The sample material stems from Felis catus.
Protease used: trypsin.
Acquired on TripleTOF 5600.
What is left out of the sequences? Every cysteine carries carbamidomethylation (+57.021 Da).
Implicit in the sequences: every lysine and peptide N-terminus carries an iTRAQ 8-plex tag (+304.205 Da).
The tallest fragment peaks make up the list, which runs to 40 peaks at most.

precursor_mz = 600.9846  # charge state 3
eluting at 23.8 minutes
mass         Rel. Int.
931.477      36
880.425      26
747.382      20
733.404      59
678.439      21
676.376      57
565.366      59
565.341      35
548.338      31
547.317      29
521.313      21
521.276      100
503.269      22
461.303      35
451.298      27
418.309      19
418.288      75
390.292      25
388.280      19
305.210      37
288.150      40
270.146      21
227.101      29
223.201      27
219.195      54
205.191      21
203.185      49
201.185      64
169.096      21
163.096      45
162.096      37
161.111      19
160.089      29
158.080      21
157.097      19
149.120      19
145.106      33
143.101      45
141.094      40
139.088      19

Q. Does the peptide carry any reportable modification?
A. Yes. What should be reported: oxidation on M5.

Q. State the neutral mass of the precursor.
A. A neutral mass of 1799.932 Da follows from (m/z − 1.00728) × 3.

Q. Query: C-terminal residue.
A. K, lysine.

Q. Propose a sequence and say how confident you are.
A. IEEGM[Oxidation]DQINK, probability 99%

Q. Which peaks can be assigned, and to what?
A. 305.210 cleaved tag | 390.292 a1 | 418.288 b1 | 548.338 y2-NH3 | 565.366 y2 | 676.376 b3 | 678.439 y3 | 733.404 b4 | 880.425 b5

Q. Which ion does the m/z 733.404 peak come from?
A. mz=733.404; ion=b4; description=the first 4 residues (IEEG), charge 1+

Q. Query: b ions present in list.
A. b1, b3, b4 and b5.